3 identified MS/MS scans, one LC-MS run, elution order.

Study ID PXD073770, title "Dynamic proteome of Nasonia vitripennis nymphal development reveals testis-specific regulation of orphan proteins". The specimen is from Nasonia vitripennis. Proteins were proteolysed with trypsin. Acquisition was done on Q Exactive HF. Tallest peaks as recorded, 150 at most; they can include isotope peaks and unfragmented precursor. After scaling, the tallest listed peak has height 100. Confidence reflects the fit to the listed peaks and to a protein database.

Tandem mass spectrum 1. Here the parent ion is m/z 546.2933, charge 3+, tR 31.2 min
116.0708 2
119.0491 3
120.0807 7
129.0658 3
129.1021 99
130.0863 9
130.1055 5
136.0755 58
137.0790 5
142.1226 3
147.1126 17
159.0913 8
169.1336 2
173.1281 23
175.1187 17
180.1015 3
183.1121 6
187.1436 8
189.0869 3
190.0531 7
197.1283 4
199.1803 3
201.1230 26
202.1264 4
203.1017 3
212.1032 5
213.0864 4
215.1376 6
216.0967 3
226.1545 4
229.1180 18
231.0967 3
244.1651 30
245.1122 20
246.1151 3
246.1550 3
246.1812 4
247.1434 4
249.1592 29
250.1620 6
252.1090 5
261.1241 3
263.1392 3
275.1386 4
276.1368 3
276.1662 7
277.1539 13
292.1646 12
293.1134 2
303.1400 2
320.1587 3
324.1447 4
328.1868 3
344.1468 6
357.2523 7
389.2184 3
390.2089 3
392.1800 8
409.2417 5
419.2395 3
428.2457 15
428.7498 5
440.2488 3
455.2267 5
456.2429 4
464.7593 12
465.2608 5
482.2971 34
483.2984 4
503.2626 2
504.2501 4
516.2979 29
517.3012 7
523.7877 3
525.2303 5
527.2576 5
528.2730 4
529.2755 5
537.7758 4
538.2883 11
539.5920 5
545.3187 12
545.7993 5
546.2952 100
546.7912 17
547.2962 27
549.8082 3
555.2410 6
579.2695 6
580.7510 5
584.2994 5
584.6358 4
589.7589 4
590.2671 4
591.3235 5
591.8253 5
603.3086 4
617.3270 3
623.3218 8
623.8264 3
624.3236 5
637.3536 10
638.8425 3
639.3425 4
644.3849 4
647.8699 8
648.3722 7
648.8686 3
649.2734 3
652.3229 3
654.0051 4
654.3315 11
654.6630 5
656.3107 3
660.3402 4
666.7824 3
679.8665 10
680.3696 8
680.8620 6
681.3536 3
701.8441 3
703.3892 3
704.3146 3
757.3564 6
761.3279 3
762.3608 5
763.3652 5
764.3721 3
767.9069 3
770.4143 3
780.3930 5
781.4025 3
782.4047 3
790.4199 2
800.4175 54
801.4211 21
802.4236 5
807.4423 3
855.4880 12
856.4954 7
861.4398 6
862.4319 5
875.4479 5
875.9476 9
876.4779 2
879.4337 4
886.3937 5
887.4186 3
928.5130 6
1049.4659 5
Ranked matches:
* YLIM[Oxidation]KDPNKPMIR via the M+2 peak | 0.90
Modifications: oxidation on M4
Explained intensity: 23%
Bond coverage: 8 of 12
Residues whose order the peaks leave open: Y1-L2, K5-D6, P7-N8, M11-I12
Peak identities: 136.0755: Y immonium | 249.1592: a2 | 516.2979: y4 | 175.1187: y1 | 428.2457: y7++ | 277.1539: b2 | 855.4880: y7 | 679.8665: y11++ | 647.8699: y11-CH4SO++ | 680.3696: y11++ M+1 | 623.3218: y10++ | 517.3012: y4 M+1 | 648.3722: y11-CH4SO++ M+1 | 856.4954: y7 M+1 | 250.1620: a2 M+1 | 428.7498: y7++ M+1 | 780.3930: b6 | 455.2267: int. KDPN | 591.8253: y10-CH4SO++ M+1 | 137.0790: Y immonium M+1 | 624.3236: y10++ M+2 | 591.3235: y10-CH4SO++ | 644.3849: y5 | 504.2501: int. IM[Oxidation]KD | 389.2184: int. IM[Oxidation]K | 419.2395: y3 | 623.8264: y10++ M+1 | 781.4025: b6 M+1 | 648.8686: y11-CH4SO++ M+2 | 782.4047: b6 M+2 | 549.8082: y9++

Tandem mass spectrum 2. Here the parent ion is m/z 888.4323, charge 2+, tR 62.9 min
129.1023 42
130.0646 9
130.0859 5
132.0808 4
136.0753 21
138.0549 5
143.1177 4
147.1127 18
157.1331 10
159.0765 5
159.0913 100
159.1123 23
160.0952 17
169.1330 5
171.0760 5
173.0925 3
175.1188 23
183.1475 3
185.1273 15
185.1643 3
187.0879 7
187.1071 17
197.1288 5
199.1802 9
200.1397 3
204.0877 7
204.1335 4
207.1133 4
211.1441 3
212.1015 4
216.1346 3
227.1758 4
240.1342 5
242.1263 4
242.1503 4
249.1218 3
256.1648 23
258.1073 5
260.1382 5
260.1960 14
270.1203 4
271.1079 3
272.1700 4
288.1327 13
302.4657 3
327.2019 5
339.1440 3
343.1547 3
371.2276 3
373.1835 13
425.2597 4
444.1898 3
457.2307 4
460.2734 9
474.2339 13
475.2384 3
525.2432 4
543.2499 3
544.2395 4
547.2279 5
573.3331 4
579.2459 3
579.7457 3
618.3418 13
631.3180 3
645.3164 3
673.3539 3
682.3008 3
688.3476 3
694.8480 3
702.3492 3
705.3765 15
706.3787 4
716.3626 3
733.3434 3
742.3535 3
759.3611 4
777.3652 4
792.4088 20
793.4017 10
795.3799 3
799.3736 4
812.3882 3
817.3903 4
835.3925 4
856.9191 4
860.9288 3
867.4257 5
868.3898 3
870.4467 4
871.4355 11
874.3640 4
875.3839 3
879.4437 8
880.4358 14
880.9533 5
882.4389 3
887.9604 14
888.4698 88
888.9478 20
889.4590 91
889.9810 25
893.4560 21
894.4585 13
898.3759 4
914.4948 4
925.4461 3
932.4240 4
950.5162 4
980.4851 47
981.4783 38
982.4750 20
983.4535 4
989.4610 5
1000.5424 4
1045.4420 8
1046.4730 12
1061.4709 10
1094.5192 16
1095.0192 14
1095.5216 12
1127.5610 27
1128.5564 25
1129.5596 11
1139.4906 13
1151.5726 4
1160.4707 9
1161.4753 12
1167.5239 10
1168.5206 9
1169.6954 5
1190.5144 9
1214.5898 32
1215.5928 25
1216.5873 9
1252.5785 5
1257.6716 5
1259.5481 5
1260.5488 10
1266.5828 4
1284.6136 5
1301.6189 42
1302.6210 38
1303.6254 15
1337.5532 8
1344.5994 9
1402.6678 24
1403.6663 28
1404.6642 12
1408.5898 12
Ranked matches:
* SVWTSSFSTSSGTAELK via the M+1 peak | 0.99
Modifications: none
Explained intensity: 45%
Bond coverage: 13 of 16
Residues whose order the peaks leave open: S1-V2, G12-T13, A14-E15
Peak identities: 159.0913: W immonium | 980.4851: y10 | 1301.6189: y13 | 129.1023: y1-H2O | 1302.6210: y13 M+1 | 1214.5898: y12 | 1403.6663: y14 M+1 | 1127.5610: y11 | 1128.5564: y11 M+1 | 1215.5928: y12 M+1 | 1402.6678: y14 | 159.1123: a2 | 893.4560: y9 | 792.4088: y8 | 147.1127: y1 | 160.0952: W immonium M+1 | 187.1071: b2 | 705.3765: y7 | 1303.6254: y13 M+2 | 260.1960: y2 | 894.4585: y9 M+1 | 474.2339: b4 | 288.1327: int. WT | 373.1835: b3 | 618.3418: y6 | 1139.4906: b11-H2O | 1404.6642: y14 M+2 | 1129.5596: y11 M+2 | 1216.5873: y12 M+2 | 460.2734: y4 | 260.1382: int. WT-CO | 159.0765: int. GT | 130.0859: y1-NH3 | 706.3787: y7 M+1 | 983.4535: b9 | 371.2276: y3-H2O | 173.0925: int. TA | 543.2499: b5-H2O | 688.3476: y7-NH3 | 475.2384: b4 M+1

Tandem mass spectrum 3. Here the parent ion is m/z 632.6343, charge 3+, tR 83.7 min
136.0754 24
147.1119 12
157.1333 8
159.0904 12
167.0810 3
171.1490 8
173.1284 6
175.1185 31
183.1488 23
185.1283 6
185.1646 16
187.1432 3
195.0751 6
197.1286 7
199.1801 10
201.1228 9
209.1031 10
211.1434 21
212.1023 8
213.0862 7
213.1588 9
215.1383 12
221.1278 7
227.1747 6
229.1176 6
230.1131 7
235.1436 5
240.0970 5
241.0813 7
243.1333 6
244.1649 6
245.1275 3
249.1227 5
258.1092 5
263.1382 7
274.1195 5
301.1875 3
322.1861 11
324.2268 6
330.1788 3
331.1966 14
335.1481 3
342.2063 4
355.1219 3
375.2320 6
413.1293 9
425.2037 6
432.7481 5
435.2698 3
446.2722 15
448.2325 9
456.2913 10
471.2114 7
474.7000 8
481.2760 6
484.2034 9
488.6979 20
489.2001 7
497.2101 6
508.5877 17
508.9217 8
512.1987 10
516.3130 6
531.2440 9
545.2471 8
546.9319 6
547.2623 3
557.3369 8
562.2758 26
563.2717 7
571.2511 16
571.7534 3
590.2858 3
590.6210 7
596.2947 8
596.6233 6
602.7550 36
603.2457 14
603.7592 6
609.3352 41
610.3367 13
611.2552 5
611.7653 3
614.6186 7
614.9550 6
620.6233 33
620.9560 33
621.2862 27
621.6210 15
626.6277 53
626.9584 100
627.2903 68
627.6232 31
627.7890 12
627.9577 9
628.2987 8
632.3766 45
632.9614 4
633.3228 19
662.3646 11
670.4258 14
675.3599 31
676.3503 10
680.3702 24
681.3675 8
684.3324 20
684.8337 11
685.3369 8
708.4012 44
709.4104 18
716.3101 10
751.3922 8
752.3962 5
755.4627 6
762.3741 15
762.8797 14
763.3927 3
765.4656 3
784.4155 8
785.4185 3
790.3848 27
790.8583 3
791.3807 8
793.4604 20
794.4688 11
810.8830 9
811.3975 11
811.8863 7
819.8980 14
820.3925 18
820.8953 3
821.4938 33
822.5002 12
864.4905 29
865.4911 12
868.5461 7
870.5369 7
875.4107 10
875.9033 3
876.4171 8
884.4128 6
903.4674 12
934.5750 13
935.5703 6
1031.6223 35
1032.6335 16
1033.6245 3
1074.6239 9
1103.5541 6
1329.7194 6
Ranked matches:
* QEDGVLIAEIDLNLC[Carbamidomethyl]R with a calcium ion in place of two protons (+37.947 Da) (unlocalised) | 0.90
Peak identities: 626.9584: p-NH3+++ | 627.2903: p-NH3+++ M+1 | 626.6277: p-H2O+++ | 675.3599: y5 | 175.1185: y1 | 627.6232: p-NH3+++ M+2 | 790.3848: y6 | 562.2758: y4 | 684.3324: y11++ | 820.3925: y14++ M+1 | 508.5877: y13+++ | 571.2511: y9++ | 762.3741: y13++ | 819.8980: y14++ | 762.8797: y13++ M+1 | 903.4674: y7 | 684.8337: y11++ M+1 | 512.1987: b5-NH3 | 875.4107: y15-H2O++ | 627.9577: p-NH3+++ M+3 | 810.8830: y14-H2O++ | 448.2325: y3 | 413.1293: b4-NH3 | 545.2471: y4-NH3 | 508.9217: y13+++ M+1 | 685.3369: y11++ M+2 | 230.1131: a2 | 241.0813: b2-NH3 | 546.9319: y14+++ | 884.4128: y15++ | 240.0970: b2-H2O | 258.1092: b2 | 335.1481: y2 | 820.8953: y14++ M+2 | 547.2623: y14+++ M+1 | 355.1219: b3-H2O | 571.7534: y9++ M+1